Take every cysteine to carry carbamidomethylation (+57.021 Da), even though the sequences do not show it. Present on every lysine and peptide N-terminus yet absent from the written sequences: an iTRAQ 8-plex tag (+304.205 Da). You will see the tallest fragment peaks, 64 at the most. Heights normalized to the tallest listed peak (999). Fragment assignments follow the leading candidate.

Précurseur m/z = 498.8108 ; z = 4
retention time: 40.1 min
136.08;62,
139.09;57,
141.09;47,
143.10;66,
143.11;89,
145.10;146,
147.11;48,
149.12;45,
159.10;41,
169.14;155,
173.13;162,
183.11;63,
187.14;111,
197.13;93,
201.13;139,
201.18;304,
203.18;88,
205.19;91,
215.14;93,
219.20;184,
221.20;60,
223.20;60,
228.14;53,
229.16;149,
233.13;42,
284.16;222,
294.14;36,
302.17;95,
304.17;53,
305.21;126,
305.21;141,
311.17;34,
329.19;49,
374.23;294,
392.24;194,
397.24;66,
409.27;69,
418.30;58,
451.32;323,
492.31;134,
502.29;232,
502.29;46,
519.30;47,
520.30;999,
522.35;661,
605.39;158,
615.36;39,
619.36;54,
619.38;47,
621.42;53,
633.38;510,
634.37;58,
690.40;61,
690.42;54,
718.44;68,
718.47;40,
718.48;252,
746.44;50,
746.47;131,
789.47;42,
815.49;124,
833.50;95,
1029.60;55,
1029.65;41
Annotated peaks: 451.32 [y1 +K]; 522.35 [y2 +A]; 621.42 [y3 +V]; 718.48 [y4 +P]; 392.24 [b1 +S]; 520.30 [b2 +Q]; 633.38 [b3 +I]; 746.47 [b4 +I]; 833.50 [b5 +S]; 615.36 [y9-NH3++]; 502.29 [b2-H2O]; 815.49 [b5-H2O]; 492.31 [a2]; 605.39 [a3]; 718.47 [a4]; 187.14 [int LT-CO]; 197.13 [int PV]; 215.14 [int LT]; 228.14 [int LN]; 284.16 [int SLT-H2O]; 302.17 [int SLT]; 305.21 [tag ion]
Match: SQIISLTLNPVAK
Reliability: 99%
Formula: C76[13C]14H158N22[15N]2O25
Monoisotopic mass: 1991.2240 Da
Mass error: -5.0 ppm
Share of listed intensity explained: 55%
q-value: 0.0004
Source protein: Polymeric immunoglobulin receptor (PIGR, A0ABI7W8F2)
Measured neutral mass: 1991.214 Da
Residues whose order the peaks leave open: L6-N9

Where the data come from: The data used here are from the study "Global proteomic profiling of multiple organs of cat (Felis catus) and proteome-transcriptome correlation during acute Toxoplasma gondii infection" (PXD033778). Species sampled: Felis catus. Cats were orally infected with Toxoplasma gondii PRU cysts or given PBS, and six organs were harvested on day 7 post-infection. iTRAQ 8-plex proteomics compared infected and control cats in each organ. Experimental condition: time: 7 days post-infection. The proteins were cleaved with trypsin. These spectra were measured on TripleTOF 5600.